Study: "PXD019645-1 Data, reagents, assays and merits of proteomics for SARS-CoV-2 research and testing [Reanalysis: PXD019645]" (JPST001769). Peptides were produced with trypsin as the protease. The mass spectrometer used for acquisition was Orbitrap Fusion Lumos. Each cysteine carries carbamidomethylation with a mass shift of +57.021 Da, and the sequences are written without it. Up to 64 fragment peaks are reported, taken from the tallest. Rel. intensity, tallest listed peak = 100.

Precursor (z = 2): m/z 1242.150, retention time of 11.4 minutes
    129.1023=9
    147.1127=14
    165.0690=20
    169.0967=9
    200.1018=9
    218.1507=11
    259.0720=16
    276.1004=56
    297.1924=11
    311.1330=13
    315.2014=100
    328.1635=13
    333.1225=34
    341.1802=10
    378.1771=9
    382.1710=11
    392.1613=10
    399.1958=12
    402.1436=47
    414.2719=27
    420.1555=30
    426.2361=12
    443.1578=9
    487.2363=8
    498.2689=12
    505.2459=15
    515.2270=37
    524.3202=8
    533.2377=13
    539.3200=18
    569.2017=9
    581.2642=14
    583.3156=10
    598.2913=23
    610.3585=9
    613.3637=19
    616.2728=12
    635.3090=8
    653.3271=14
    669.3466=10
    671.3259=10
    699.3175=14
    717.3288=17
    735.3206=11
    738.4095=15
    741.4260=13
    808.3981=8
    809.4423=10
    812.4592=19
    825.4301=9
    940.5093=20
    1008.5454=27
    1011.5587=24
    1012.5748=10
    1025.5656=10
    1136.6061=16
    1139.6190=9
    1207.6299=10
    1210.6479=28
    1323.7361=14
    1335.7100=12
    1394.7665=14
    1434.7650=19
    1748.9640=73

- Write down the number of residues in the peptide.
  The peptide has 25 residues.

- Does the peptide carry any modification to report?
  Yes. Modification entry: oxidation on M1.

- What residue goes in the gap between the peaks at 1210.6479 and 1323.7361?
  A difference of 113.0882 is observed; it matches leucine or isoleucine (L/I), residue mass 113.0841.

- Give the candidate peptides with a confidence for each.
  M(ox)QGSITTPGSIALAQAQAQAQVPAK [high]

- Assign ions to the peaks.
  129.1023 y1-H2O | 147.1127 y1 | 169.0967 int PA | 200.1018 int AQ | 218.1507 y2 | 259.0720 b2-NH3 | 276.1004 b2 | 297.1924 y3-H2O | 315.2014 y3 | 328.1635 int QAQ | 333.1225 b3 | 392.1613 a4 | 399.1958 int AQAQ | 402.1436 b4-H2O | 414.2719 y4 | 420.1555 b4 | 426.2361 int PGSIA | 505.2459 a5 | 515.2270 b5-H2O | 533.2377 b5 | 539.3200 int PGSIAL | 613.3637 y6 | 616.2728 b6-H2O | 717.3288 b7-H2O | 735.3206 b7 | 741.4260 y7 | 812.4592 y8 | 940.5093 y9 | 1011.5587 y10 | 1139.6190 y11 | 1210.6479 y12 | 1323.7361 y13 | 1394.7665 y14 | 1748.9640 y18